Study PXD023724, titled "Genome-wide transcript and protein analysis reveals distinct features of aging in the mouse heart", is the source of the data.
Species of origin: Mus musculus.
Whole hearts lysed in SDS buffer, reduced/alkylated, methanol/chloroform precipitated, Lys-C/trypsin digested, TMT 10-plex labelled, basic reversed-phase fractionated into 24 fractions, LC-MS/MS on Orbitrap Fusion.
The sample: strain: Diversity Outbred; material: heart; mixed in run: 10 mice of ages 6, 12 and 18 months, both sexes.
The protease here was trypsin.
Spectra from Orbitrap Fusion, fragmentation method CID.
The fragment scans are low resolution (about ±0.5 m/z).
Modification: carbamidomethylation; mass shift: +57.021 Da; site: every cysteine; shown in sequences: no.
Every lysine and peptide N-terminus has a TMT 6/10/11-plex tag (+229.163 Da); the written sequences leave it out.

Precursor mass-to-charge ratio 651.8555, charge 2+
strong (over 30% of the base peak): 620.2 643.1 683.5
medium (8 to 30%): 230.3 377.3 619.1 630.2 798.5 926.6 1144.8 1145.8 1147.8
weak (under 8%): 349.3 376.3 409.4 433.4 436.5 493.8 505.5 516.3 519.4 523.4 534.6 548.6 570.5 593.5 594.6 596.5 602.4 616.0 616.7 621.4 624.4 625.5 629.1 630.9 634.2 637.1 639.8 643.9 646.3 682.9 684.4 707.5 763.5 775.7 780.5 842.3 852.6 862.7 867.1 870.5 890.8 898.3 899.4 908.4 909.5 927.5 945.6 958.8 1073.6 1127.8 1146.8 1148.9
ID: FQDSYGK (confidence 99%)
Mods: only the fixed ones
Calculated monoisotopic mass: 1301.7021 Da
Mass error: -4.4 ppm
Matched intensity: 36%
Cleavages seen: 6 of 6
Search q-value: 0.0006
Source protein: Xin actin-binding repeat-containing protein 2 (Xirp2, Q4U4S6)
Position in protein: 1909-1915
Organism: Mus musculus
Order not shown by the fragments: none
Interpreted peaks: 683.5 -> y4 | 643.1 -> precursor-H2O++ | 798.5 -> y5 | 926.6 -> y6 | 377.3 -> b1 | 433.4 -> y2 | 505.5 -> b2 | 376.3 -> y1 | 596.5 -> y3 | 870.5 -> b5 | 780.5 -> y5-H2O | 707.5 -> b4 | 927.5 -> b6 | 684.4 -> y4 M+1 | 852.6 -> b5-H2O